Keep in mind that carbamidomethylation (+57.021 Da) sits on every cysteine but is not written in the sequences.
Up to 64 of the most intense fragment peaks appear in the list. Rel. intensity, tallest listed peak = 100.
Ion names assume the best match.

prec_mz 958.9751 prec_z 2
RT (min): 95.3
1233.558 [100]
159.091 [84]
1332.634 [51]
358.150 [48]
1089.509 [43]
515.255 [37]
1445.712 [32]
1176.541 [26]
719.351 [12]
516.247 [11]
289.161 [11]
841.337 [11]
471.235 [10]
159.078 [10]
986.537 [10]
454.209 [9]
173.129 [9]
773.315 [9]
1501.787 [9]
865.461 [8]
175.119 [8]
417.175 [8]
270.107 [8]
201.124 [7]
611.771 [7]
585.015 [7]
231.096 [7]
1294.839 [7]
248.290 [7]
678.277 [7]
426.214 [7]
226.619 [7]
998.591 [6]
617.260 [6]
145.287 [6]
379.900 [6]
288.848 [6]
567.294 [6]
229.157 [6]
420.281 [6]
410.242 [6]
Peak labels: 159.091 [immonium W], 175.119 [y1], 289.161 [y2], 358.150 [b3], 454.209 [b4-NH3], 471.235 [b4], 515.255 [y4], 567.294 [b5-NH3], 719.351 [y6], 1089.509 [y9], 1176.541 [y10], 1233.558 [y11], 1332.634 [y12], 1445.712 [y13]
Peptide matches:
- GNWLLVGSPWSGFPENR via the M+1 peak - high
Mods: none | Formula: C89H126N24O24 | Monoisotopic mass: 1914.9377 Da | Intensity explained: 70% | Bond coverage: 10 of 16 | Protein match: Integrin alpha-2 (ITGA2, P17301) | Taxon: Homo sapiens

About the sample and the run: The sample originates from Homo sapiens. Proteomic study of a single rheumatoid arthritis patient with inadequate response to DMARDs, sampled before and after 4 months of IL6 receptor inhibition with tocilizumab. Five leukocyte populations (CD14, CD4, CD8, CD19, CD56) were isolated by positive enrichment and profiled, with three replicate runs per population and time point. Recorded for this sample: clinical group: rheumatoid arthritis; material: CD56+ NK cells; method: LC-MS/MS Q Exactive. Digestion was done with trypsin. Dissociation method: HCD.